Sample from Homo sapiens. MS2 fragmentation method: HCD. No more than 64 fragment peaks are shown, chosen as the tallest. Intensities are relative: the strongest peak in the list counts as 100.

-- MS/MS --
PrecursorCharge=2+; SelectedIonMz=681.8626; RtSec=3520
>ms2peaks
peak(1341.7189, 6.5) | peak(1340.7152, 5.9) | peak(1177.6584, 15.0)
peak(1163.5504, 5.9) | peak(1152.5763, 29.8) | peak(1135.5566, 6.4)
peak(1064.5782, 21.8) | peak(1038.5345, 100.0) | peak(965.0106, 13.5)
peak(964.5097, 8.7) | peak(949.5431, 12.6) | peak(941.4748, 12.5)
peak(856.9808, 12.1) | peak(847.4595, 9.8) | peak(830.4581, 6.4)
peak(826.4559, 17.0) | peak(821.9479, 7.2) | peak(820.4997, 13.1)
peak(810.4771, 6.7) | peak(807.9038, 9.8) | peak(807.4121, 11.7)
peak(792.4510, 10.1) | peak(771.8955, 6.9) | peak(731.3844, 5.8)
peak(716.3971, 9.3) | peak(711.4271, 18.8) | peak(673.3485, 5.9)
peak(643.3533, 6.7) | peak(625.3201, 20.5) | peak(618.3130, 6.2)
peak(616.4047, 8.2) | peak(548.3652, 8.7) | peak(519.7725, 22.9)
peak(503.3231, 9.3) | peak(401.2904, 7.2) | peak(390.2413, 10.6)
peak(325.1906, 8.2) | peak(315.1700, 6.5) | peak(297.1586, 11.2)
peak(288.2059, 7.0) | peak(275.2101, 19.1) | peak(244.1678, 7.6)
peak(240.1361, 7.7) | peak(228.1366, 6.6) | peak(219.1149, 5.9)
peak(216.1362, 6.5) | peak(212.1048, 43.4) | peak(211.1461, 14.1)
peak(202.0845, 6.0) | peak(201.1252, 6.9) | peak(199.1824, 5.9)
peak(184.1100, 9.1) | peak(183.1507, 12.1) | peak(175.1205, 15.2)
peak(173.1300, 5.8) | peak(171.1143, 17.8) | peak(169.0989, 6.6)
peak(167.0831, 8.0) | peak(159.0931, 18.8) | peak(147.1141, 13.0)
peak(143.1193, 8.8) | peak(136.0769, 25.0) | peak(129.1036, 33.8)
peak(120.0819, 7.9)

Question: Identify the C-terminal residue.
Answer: That is arginine (R).

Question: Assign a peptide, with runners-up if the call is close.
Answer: {"LPNPDDYFLLR": 0.99}

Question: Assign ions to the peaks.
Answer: 175.1205 is y1 | 288.2059 is y2 | 401.2904 is y3 | 548.3652 is y4 | 711.4271 is y5 | 826.4559 is y6 | 941.4748 is y7 | 1038.5345 is y8 | 519.7725 is y8++ | 1152.5763 is y9 | 625.3201 is y10++ | 211.1461 is b2 | 325.1906 is b3 | 1135.5566 is y9-NH3 | 183.1507 is a2 | 673.3485 is prec-NH3++ | 184.1100 is internal-PN-CO | 212.1048 is internal-PN | 120.0819 is F immonium | 136.0769 is Y immonium

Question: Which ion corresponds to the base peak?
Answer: The identity of the m/z 1038.5345 peak is y8: the last 8 residues (PDDYFLLR), charge 1+.

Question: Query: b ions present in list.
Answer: b2 and b3.

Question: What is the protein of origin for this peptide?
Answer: SEC14-like protein 6 (SEC14L6, B5MCN3), residues 30 to 40; it is shared, with other genes numbering 2.